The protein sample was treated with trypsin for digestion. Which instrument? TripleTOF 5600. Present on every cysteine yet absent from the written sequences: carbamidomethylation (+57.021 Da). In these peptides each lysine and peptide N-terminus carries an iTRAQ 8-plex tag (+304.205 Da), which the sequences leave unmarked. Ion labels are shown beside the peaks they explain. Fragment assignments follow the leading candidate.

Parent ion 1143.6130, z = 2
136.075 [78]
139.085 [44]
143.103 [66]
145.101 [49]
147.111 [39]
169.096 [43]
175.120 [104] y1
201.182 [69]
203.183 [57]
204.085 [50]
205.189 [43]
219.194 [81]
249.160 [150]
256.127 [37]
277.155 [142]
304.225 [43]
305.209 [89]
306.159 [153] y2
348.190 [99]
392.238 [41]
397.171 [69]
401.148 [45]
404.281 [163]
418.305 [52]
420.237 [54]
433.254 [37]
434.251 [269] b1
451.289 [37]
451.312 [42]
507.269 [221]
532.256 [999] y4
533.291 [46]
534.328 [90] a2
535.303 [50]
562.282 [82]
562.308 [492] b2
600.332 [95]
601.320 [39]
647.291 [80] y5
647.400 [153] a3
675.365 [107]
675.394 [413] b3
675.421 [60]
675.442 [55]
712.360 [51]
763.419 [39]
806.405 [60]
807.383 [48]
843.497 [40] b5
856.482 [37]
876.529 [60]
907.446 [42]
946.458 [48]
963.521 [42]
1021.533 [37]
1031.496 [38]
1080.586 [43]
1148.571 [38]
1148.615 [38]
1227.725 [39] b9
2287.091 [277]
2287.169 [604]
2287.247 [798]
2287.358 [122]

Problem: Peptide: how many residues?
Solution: Number of residues: 18.

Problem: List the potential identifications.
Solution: EQIPAGTLLLAVEDPEMR
Certainty: confident